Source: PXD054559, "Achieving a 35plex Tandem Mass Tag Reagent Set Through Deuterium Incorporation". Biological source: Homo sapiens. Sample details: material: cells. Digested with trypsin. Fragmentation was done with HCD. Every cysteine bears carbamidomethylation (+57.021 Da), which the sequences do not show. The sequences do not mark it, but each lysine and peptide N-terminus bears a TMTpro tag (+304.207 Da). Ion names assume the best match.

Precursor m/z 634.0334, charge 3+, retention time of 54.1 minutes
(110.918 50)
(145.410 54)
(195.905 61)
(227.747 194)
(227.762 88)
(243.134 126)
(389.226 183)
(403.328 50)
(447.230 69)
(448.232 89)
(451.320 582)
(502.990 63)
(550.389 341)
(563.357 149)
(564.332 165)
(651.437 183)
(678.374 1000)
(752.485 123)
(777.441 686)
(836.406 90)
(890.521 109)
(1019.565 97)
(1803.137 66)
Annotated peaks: 451.320 y1 +K, 550.389 y2 +V, 651.437 y3 +T, 752.485 y4 +T, 564.332 b3 +STA, 678.374 b4 +N, 777.441 b5 +V, 890.521 b6 +L, 1019.565 b7 +E, 243.134 int LE
Top hit: STANVLEETTVK
Estimated probability: 99%
Runners-up: none close
Modifications: only the fixed ones
Precursor error: -1.4 ppm
Matched intensity: 74%
From protein: Remodeling and spacing factor 1 (RSF1, Q96T23)
Protein's organism: Homo sapiens
Precursor neutral mass: 1899.078 Da
Stretches of unproven order: S1-A3